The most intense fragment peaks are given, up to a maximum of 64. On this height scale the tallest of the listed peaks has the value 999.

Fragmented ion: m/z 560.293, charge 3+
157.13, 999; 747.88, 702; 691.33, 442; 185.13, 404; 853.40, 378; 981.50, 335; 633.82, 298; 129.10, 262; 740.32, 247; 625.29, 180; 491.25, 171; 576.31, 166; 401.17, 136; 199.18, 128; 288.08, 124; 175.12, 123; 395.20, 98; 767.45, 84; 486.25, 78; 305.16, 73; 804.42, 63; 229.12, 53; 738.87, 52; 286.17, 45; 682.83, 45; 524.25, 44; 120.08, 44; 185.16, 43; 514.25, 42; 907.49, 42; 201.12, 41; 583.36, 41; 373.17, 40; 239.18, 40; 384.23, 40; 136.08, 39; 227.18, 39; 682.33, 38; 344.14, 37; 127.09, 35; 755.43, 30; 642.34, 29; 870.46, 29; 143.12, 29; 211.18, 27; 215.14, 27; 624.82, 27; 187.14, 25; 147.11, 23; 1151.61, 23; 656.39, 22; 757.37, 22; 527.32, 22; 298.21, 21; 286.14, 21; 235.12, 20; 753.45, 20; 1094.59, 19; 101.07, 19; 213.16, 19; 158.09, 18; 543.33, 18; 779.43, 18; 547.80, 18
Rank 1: ALLDDGIKLDTEGYR - confident, 99%
PTMs: none
Formula: C73H119N19O26
Calculated mass: 1677.8574 Da
Backbone bonds with an ion: 13 of 14
Species: Streptomyces albidoflavus
Order not fixed by the main ion series: G13-Y14
Peaks accounted for:
157.13, 999 = a2+; 747.88, 702 = y13++; 691.33, 442 = y12++; 185.13, 404 = b2+; 853.40, 378 = y7+; 981.50, 335 = y8+; 633.82, 298 = y11++; 129.10, 262 = ?; 740.32, 247 = y6+; 625.29, 180 = y5+; 491.25, 171 = y8++; 576.31, 166 = y10++; 401.17, 136 = internal LDDG; 199.18, 128 = internal LL-CO; 288.08, 124 = internal DDG; 175.12, 123 = y1+; 395.20, 98 = y3+; 767.45, 84 = ?; 486.25, 78 = ?; 305.16, 73 = ?; 804.42, 63 = y14++; 229.12, 53 = internal LD; 738.87, 52 = y13-H2O++; 286.17, 45 = ?; 682.83, 45 = y12-NH3++; 524.25, 44 = y4+; 120.08, 44 = ?; 185.16, 43 = ?; 514.25, 42 = ?; 907.49, 42 = ?; 201.12, 41 = internal LD-CO; 583.36, 41 = ?; 373.17, 40 = ?; 239.18, 40 = ?; 384.23, 40 = ?; 136.08, 39 = immonium Y; 227.18, 39 = internal LL; 682.33, 38 = y12-H2O++; 344.14, 37 = internal LDD; 127.09, 35 = ?; 755.43, 30 = ?; 642.34, 29 = ?; 870.46, 29 = ?; 143.12, 29 = ?; 211.18, 27 = ?; 215.14, 27 = ?; 624.82, 27 = y11-H2O++; 187.14, 25 = ?; 147.11, 23 = ?; 1151.61, 23 = y10+; 656.39, 22 = ?; 757.37, 22 = ?; 527.32, 22 = ?; 298.21, 21 = b3+; 286.14, 21 = internal DGI; 235.12, 20 = ?; 753.45, 20 = ?; 1094.59, 19 = y9+; 101.07, 19 = ?; 213.16, 19 = ?; 158.09, 18 = y1-NH3+; 543.33, 18 = ?; 779.43, 18 = ?; 547.80, 18 = y9++

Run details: The protease used was trypsin. Data were collected with HCD fragmentation on Orbitrap Exploris 480.